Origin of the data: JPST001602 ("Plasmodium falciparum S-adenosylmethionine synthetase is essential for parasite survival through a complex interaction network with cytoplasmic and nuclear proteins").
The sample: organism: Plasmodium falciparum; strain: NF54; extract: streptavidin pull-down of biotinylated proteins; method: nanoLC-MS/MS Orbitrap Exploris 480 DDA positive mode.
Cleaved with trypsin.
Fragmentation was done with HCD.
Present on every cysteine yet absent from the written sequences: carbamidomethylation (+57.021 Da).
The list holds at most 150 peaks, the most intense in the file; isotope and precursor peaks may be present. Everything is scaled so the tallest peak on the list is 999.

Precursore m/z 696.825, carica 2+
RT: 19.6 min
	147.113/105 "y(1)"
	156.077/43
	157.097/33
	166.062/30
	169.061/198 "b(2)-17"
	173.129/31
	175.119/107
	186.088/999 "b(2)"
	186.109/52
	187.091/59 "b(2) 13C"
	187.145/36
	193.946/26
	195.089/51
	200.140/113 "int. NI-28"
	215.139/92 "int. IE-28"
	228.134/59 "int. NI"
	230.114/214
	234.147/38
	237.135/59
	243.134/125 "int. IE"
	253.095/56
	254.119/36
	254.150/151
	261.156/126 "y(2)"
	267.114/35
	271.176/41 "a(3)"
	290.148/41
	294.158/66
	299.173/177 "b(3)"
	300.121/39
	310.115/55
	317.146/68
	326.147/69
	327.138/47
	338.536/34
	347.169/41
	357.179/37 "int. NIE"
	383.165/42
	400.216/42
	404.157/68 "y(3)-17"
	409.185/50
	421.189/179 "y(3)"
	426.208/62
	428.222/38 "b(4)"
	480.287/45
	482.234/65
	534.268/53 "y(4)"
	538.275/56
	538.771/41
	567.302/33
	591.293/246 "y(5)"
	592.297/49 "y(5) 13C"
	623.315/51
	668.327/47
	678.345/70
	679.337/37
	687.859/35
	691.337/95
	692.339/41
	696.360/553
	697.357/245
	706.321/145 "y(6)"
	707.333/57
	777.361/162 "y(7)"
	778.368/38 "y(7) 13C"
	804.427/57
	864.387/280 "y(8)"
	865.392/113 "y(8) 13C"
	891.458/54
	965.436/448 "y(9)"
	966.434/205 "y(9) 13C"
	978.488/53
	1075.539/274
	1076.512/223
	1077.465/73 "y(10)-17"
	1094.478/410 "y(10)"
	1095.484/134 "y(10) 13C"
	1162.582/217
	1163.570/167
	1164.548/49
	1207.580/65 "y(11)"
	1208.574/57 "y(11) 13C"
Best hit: ANIETSADGLCNK
ID confidence: 99%
PTMs: only the fixed ones
Formula: C55H93N17O23S
Calculated mass: 1391.6351 Da
Matched intensity: 54%
Neutral mass: 1391.635 Da
Order taken from the database: A1-N2